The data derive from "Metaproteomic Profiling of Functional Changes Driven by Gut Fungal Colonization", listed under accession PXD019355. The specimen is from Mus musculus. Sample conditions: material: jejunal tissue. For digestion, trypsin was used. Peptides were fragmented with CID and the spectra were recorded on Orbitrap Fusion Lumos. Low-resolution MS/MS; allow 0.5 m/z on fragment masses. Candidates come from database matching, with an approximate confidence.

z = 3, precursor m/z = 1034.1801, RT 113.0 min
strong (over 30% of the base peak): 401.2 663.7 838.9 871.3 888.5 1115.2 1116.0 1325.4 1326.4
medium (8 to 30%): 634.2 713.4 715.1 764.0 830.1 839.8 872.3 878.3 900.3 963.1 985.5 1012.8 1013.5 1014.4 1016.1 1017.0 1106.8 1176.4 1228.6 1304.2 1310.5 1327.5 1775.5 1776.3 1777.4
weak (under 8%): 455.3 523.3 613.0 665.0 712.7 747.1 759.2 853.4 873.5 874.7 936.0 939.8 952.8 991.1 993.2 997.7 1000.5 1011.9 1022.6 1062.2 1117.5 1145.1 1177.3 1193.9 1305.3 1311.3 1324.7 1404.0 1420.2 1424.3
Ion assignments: 871.3 = y7, 1325.4 = y9 +PK[+229.1629], 663.7 = y9++, 712.7 = y10++ +V, 963.1 = y14++, 1193.9 = y18++, 715.1 = b4, 900.3 = b6 +GQ, 1013.5 = b7 +L, 1176.4 = b8 +Y, 838.9 = b12++, 1775.5 = b13 +V, 888.5 = b13++, 1116.0 = b15++ +PK[+229.1629], 1310.5 = b18++ +PEY, 985.5 = a7, 1106.8 = b15-H2O++ or b15-NH3++, 1228.6 = y8 or b17++, 872.3 = y7 isotope, 1177.3 = b8 isotope, 1326.4 = y9 isotope, 1776.3 = b13 isotope
Top candidate: [+229.1629]-NEELGQLYQDQEVPK[+229.1629]PEYWGGY (0.99)
Monoisotopic mass: 3099.5231 Da | Matched intensity: 57% | Cleavages seen: 8 of 21 | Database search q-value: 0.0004 | Source protein: Pyridoxine-5'-phosphate oxidase (Pnpo, Q91XF0) | Location: 188-209 | Species: Mus musculus | Neutral mass: 3099.518 Da | Order not fixed by the main ion series: N1-L4, G5-Q6, Q9-E12, P14-K15, P16-Y18, W19-Y22